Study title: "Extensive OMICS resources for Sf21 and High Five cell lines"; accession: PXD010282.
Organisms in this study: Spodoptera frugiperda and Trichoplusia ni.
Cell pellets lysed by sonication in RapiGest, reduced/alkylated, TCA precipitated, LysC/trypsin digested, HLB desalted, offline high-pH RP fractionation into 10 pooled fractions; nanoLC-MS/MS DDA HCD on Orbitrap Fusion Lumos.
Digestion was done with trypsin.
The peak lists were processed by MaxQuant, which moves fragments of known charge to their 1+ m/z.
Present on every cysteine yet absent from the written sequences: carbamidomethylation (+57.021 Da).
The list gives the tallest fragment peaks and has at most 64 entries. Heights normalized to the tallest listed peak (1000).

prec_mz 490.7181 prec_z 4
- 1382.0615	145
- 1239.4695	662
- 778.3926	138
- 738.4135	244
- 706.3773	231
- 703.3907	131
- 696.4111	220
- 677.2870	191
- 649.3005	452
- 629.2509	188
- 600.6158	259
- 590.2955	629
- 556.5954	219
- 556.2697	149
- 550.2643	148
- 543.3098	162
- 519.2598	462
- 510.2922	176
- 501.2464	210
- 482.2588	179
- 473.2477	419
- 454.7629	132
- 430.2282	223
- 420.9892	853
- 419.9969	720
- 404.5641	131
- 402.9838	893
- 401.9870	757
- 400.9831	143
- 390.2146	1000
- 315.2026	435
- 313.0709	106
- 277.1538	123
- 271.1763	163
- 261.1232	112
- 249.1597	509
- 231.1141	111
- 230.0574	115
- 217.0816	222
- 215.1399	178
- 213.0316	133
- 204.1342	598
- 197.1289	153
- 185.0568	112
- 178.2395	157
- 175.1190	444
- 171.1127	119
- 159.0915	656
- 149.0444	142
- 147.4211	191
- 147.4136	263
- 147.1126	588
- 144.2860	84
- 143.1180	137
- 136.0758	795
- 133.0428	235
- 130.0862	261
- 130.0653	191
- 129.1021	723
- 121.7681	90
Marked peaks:
y1 +K 147.11
y2 +G 204.13
y3 +W 390.21
y4 +E 519.26
y5 +A 590.30
y6 +L 703.39
y13 2+ 778.39
y15 3+ +DE 600.62
b10 2+ 629.25
y1-H2O 129.10
y1-NH3 130.09
y4-H2O 501.25
b10-H2O 1239.47
b11-NH3 2+ 677.29
a1 133.04
immonium W 159.09
Candidate peptides: {"CDEDDDHRITLAEWGK": "99%"}
Modified residues: only the fixed ones | Molecular formula: C81H122N24O31S | Calculated monoisotopic mass: 1958.8429 Da | Matched intensity: 37% | Residues whose order the peaks leave open: D2-E3, D4-T10